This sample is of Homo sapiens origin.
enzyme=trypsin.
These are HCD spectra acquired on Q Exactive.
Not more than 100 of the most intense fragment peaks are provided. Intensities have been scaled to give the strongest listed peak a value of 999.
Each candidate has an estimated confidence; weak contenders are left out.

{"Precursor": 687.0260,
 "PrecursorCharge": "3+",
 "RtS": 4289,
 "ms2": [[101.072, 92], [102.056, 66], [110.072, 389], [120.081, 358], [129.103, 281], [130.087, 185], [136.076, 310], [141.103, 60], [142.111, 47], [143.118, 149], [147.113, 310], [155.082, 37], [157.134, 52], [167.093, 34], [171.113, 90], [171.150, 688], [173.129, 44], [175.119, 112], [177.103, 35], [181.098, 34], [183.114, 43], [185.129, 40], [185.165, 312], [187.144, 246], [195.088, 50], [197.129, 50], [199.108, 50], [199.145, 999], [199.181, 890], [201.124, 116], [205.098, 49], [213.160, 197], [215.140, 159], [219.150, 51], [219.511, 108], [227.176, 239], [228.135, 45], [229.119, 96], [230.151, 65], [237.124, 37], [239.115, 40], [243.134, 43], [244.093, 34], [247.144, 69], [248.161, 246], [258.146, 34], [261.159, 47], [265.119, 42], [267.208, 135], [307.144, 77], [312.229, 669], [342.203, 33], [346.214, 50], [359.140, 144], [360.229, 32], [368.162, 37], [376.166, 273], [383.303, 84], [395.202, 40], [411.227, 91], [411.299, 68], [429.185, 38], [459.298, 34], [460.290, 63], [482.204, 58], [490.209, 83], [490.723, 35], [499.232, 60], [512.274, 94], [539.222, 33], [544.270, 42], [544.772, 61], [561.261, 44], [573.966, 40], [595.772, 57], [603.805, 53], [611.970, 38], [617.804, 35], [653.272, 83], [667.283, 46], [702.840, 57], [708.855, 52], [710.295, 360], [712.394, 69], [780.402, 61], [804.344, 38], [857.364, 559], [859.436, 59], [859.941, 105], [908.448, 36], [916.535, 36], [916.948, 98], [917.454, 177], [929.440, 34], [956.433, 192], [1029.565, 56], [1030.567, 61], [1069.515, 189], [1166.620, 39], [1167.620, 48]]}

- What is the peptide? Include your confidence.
  LLDGTHQQHGFLSLTYTK, probability 0.99

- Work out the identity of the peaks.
  m/z 147.113: y1
m/z 248.161: y2
m/z 411.227: y3
m/z 512.274: y4
m/z 712.394: y6
m/z 1029.565: y9
m/z 1166.620: y10
m/z 780.402: y13²⁺
m/z 859.436: y15²⁺
m/z 916.948: y16²⁺
m/z 227.176: b2
m/z 342.203: b3
m/z 544.270: b10²⁺
m/z 617.804: b11²⁺
m/z 129.103: y1-H2O
m/z 130.087: y1-NH3
m/z 230.151: y2-H2O
m/z 908.448: y16-NH3²⁺
m/z 1069.515: b10-H2O
m/z 708.855: b13-H2O²⁺
m/z 199.181: a2
m/z 101.072: imm(Q)
m/z 110.072: imm(H)
m/z 120.081: imm(F)
m/z 136.076: imm(Y)
m/z 859.941: y15²⁺ M+1
m/z 917.454: y16²⁺ M+1
m/z 1030.567: y9 M+1
m/z 1167.620: y10 M+1

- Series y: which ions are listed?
  y1, y2, y3, y4, y6, y9, y10, y13, y15 and y16.

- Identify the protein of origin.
  Intermembrane lipid transfer protein VPS13B (VPS13B, Q7Z7G8), residues 1438 to 1455.

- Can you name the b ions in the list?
  b2, b3, b10 and b11.